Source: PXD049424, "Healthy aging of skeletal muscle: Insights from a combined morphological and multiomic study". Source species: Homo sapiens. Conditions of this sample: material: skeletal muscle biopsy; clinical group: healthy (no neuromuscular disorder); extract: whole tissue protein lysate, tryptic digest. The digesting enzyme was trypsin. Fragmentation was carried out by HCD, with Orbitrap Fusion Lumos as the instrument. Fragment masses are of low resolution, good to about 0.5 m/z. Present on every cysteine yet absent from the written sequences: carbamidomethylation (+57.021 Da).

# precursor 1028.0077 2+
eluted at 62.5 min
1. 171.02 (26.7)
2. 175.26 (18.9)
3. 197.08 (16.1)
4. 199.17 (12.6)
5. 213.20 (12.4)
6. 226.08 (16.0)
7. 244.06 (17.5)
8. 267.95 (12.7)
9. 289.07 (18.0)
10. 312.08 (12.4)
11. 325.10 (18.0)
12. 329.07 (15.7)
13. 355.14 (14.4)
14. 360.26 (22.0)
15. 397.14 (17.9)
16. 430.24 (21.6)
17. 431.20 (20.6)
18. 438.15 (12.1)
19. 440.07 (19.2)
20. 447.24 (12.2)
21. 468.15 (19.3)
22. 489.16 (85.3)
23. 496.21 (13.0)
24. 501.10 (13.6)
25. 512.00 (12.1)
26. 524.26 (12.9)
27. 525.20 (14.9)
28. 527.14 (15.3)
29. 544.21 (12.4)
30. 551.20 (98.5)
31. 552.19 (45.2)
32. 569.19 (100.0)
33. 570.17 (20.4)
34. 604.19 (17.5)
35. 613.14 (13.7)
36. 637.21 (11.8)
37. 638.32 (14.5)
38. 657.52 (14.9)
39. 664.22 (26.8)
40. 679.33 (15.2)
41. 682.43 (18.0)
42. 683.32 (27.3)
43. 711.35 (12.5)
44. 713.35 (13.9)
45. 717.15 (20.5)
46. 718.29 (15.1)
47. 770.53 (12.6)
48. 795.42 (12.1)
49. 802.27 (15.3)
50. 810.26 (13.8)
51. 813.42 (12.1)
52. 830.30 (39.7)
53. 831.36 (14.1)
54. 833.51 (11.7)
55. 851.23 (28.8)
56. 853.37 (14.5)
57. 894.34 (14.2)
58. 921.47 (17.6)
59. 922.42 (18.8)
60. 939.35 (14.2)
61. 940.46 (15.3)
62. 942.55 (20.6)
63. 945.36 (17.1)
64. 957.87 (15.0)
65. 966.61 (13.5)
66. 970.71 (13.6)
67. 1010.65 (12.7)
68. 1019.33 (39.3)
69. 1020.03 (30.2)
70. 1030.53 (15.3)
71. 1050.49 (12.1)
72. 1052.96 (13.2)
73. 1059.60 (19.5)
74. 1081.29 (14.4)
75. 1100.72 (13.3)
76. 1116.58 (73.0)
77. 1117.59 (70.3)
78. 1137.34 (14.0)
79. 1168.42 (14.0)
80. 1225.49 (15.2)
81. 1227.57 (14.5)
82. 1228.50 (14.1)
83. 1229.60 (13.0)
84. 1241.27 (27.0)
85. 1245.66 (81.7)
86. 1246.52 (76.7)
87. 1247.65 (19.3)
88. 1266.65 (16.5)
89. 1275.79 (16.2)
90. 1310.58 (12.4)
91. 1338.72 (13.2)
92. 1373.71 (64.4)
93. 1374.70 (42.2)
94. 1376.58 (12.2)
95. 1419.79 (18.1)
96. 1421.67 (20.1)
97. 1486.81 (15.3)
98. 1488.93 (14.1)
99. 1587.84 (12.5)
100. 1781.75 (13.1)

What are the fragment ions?
b5 at 569.19, b5-H2O at 551.20, y4 at 489.16, y11 at 1245.66, y11 isotope at 1246.52, y10 at 1116.58, y12 at 1373.71, b5-H2O isotope at 552.19, y12 isotope at 1374.70, y7 at 830.30, precursor-H2O²⁺ at 1019.33, b6-H2O at 664.22, y3 at 360.26, y6 at 717.15, b5 isotope at 570.17, y9 at 1059.60, b4 at 468.15, a4 at 440.07, y1 at 175.26, b8-NH3 at 922.42, y2 at 289.07, b6 at 682.43, b8-H2O at 921.47, y5 at 604.19, y8 at 945.36, a2 at 197.08, y13 at 1486.81, b11 at 1225.49, y11-H2O at 1227.57, b8 at 939.35, y7 isotope at 831.36, y11-H2O isotope at 1228.50, b7 at 810.26, b12 at 1338.72, y14 at 1587.84, y7-NH3 at 813.42

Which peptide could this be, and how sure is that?
1. [-17.0265]-QIENTLKEGNDILDEANR (confidence 99%)